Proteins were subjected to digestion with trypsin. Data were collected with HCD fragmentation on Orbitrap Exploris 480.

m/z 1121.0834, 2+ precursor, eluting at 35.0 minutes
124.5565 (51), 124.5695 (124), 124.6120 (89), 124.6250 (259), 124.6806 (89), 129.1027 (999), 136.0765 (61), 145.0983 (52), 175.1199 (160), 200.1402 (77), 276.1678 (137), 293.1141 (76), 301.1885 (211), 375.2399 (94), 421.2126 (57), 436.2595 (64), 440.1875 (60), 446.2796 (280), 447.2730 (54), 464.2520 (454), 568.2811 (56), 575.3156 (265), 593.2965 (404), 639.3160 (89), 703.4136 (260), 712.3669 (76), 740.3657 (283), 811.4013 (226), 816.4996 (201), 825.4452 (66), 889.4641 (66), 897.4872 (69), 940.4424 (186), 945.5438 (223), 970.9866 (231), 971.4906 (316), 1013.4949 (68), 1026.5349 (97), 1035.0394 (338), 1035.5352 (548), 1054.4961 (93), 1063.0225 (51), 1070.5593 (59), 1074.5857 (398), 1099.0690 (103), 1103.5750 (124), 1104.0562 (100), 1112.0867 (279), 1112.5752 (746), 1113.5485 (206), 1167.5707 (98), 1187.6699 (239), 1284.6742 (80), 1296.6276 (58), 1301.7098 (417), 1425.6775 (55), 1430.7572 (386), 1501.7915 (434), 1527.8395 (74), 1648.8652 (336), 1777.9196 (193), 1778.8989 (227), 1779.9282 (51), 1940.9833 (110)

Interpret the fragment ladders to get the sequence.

For the precursor at m/z 1121.0834 in charge state 2+, the neutral mass is 2240.152 Da.

We read the y series from the C-terminus, starting from water plus a proton (19.018):
y1 175.1199: +156.1021 = R
y2 276.1678: +101.0479 = T
y3 375.2399: +99.0721 = V
y4 446.2796: +71.0397 = A
y5 575.3156: +129.0360 = E
y6 703.4136: +128.0980 = K
y7 816.4996: +113.0860 = L/I
y8 945.5438: +129.0442 = E
y9 1074.5857: +129.0419 = E
y10 1187.6699: +113.0842 = L/I
y11 1301.7098: +114.0399 = N
y12 1430.7572: +129.0474 = E
y13 1501.7915: +71.0343 = A
y14 1648.8652: +147.0737 = F
y15 1777.9196: +129.0544 = E
y16 1940.9833: +163.0637 = Y
Gap from the last y ion to MH+: 300.18 = an open gap

b ions, from the N-terminus, starting at a proton (1.007):
b 301.1885: +300.1812 = an open gap
b 464.2520: +163.0635 = Y
b 593.2965: +129.0445 = E
b 740.3657: +147.0692 = F
b 811.4013: +71.0356 = A
b 940.4424: +129.0411 = E
b 1054.4961: +114.0537 = N
b 1167.5707: +113.0746 = L/I
b 1296.6276: +129.0569 = E
b 1425.6775: +129.0499 = E

That gives [300.1812 Da]YEFAENLEELKEAVTR; these steps do not settle the rest. Leu and Ile weigh the same, so both are written L.

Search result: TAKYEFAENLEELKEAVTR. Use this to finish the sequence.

TAK accounts for the 300.1812 gap (calc. 300.180).
The peptide's calculated mass is 2240.132 Da.

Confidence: firm, 99%
Explained peaks: 136.0765 Imm-Y, 145.0983 a(2), 175.1199 y(1), 200.1402 internal-AK, 276.1678 y(2), 293.1141 internal-YE, 301.1885 b(3), 375.2399 y(3), 421.2126 internal-KYE, 436.2595 a(4), 440.1875 internal-YEF, 446.2796 y(4), 464.2520 b(4), 568.2811 internal-KYEF, 575.3156 y(5), 593.2965 b(5), 703.4136 y(6), 712.3669 a(6), 740.3657 b(6), 811.4013 b(7), 816.4996 y(7), 889.4641 y(15)++, 940.4424 b(8), 945.5438 y(8), 970.9866 y(16)++, 971.4906 y(16)++ 13C, 1026.5349 y(17)-NH3++, 1035.0394 y(17)++, 1035.5352 y(17)++ 13C, 1054.4961 b(9), 1070.5593 y(18)++, 1074.5857 y(9), 1112.0867 parent-H2O++, 1112.5752 parent-NH3++, 1167.5707 b(10), 1187.6699 y(10), 1284.6742 y(11)-NH3, 1296.6276 b(11), 1301.7098 y(11), 1425.6775 b(12), 1430.7572 y(12), 1501.7915 y(13), 1648.8652 y(14), 1777.9196 y(15), 1940.9833 y(16)